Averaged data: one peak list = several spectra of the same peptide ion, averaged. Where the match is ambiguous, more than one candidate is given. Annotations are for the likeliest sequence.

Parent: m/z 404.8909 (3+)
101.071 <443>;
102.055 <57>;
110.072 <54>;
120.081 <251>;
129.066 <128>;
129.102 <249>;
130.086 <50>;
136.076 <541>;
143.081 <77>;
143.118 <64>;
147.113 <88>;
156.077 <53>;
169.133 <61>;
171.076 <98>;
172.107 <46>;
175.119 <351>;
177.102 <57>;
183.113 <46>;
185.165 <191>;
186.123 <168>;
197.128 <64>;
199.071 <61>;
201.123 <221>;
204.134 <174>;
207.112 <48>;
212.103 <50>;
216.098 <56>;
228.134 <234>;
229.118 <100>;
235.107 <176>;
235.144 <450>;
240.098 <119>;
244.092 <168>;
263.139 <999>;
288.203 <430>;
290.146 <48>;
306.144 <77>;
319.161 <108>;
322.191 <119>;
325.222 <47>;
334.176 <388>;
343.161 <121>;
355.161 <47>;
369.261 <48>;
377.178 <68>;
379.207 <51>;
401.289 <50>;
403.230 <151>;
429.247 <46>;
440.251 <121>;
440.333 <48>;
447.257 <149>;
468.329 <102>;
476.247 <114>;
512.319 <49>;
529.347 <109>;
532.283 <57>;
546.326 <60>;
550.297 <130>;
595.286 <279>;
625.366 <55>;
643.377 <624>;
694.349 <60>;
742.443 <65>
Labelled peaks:
mz,ion
101.071,a1
129.066,b1
129.102,y1-H2O
130.086,y1-NH3
147.113,y1
186.123,y2-H2O
204.134,y2
216.098,a2
244.092,b2
319.161,y3
322.191,y6²⁺
325.222,int(PVK)
343.161,int(DLN)
429.247,y4-H2O
440.251,int(PVKD)
447.257,y4
546.326,y5
625.366,y6-H2O
643.377,y6
742.443,y7
Possible sequences: {"(cam)-ADLNVPVKDGK": "95%"}
Mods: carbamidomethylation on the N-terminus
Monoisotopic mass: 1211.6510 Da
Protein match: Phosphoglycerate kinase (pgk, P0A799)
Protein positions: 20-30
Organism: Escherichia coli
Order not shown by the fragments: L3-N4

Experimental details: The sample analysed here came from Escherichia coli. Which fragmentation method? HCD.